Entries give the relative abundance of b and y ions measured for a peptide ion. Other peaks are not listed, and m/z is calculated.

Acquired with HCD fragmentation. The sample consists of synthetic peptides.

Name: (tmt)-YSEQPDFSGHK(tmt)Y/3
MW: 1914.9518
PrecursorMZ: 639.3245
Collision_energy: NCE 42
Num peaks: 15
338.703 16 y3++
393.234 34 b1
410.729 6 y5++
480.266 42 b2
539.339 68 y2
609.308 100 b3
676.398 18 y3
733.419 30 y4
737.367 78 b4
820.451 30 y5
949.446 47 b6
967.520 13 y6
1179.600 7 y8
1183.547 5 b8
1240.568 4 b9

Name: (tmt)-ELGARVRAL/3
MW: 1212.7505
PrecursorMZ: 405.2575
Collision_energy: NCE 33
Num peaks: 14
132.102 25 y1
203.139 12 y2
229.658 3 y4++
307.708 3 y5++
343.227 6 y6++
359.213 100 b1
371.738 47 y7++
378.732 35 b5++
428.280 73 y8++
458.309 38 y4
472.297 44 b2
506.317 3 b7++
529.318 91 b3
600.355 10 b4

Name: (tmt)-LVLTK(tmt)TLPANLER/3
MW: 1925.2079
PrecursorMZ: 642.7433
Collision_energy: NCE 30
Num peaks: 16
175.119 59 y1
343.254 29 b1
442.323 18 b2
507.360 18 b5++
555.407 12 b3
557.884 29 b6++
614.426 100 b7++
686.411 12 y10++
698.471 18 b9++
699.378 47 y6
742.954 35 y11++
755.492 35 b10++
792.488 53 y12++
812.034 24 b11++
876.555 76 b12++
913.510 12 y8

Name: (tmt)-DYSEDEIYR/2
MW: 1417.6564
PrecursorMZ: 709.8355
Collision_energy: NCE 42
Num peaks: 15
175.119 100 y1
338.182 15 y2
345.197 47 b1
451.266 18 y3
508.260 12 b2
580.309 32 y4
595.292 9 b3
695.336 7 y5
724.335 10 b4
824.378 2 y6
839.362 42 b5
911.411 4 y7
968.405 25 b6
1074.474 12 y8
1081.489 2 b7

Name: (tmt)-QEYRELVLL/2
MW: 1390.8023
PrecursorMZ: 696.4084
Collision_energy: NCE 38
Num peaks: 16
132.102 7 y1
245.186 33 y2
358.229 27 b1
403.722 25 b4++
468.243 38 b5++
487.271 48 b2
524.785 61 b6++
574.319 100 b7++
630.861 65 b8++
650.335 16 b3
742.482 6 y6
905.545 35 y7
935.478 4 b5
1034.588 19 y8
1048.562 9 b6
1147.631 16 b7

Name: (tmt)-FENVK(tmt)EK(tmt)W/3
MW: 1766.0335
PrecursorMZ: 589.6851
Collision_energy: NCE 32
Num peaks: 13
377.239 41 b1
506.281 56 b2
524.831 54 y4++
538.829 36 b5++
562.355 72 y2
574.366 42 y5++
603.350 97 b6++
620.324 36 b3
631.387 95 y6++
691.398 65 y3
695.908 100 y7++
719.393 25 b4
1205.693 5 b6

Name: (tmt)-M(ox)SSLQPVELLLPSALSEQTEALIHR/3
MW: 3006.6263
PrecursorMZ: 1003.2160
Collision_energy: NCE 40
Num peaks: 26
175.119 8 y1
312.178 5 y2
377.206 2 b1
425.262 3 y3
464.238 1 b2
538.346 3 y4
551.270 8 b3
609.383 8 y5
664.354 15 b4
738.426 3 y6
792.412 100 b5
839.473 5 y7
967.532 7 y8
988.534 4 b7
1096.575 5 y9
1117.576 15 b8
1183.607 13 y10
1230.660 5 b9
1296.691 6 y11
1343.744 2 b10
1367.728 3 y12
1454.760 4 y13
1456.828 1 b11
1551.812 41 y14
1664.897 5 y15
1777.981 1 y16

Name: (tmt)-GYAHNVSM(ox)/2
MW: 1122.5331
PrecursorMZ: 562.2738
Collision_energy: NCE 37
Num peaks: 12
166.053 16 y1
253.085 19 y2
287.192 2 b1
329.679 72 b4++
386.701 100 b5++
436.235 11 b6++
450.255 12 b2
479.751 4 b7++
521.292 67 b3
658.351 29 b4
772.394 17 b5
871.462 3 b6

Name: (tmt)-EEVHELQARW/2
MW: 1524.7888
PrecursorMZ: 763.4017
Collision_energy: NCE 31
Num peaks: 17
359.213 60 b1
427.216 36 b5++
432.235 27 y3
483.758 44 b6++
488.255 92 b2
547.788 49 b7++
583.306 34 b8++
587.324 54 b3
661.357 89 b9++
673.378 77 y5
724.383 79 b4
802.421 45 y6
853.425 81 b5
939.480 100 y7
1038.548 91 y8
1094.568 32 b7
1167.591 66 y9

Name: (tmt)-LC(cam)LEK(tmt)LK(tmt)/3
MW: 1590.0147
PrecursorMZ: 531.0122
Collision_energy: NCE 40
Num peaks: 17
343.254 53 b1
376.276 68 y1
423.812 39 y3++
488.334 16 y4++
489.360 48 y2
503.285 43 b2
544.876 26 y5++
551.838 27 b5++
608.380 17 b6++
616.369 25 b3
624.891 100 y6++
745.412 44 b4
846.618 11 y3
975.660 10 y4
1088.744 7 y5
1102.669 3 b5
1248.775 7 y6

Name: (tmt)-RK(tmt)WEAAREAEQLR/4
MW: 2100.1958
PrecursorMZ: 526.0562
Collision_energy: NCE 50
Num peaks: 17
175.119 100 y1
193.639 1 b1++
288.203 10 y2
353.555 5 b4+++
377.234 2 b5+++
386.271 12 b1
416.262 20 y3
452.947 1 b7+++
495.961 2 b8+++
522.283 8 y9++
529.829 10 b4++
545.304 12 y4
562.654 4 b10+++
565.348 4 b5++
600.866 8 b6++
616.341 21 y5
745.384 12 y6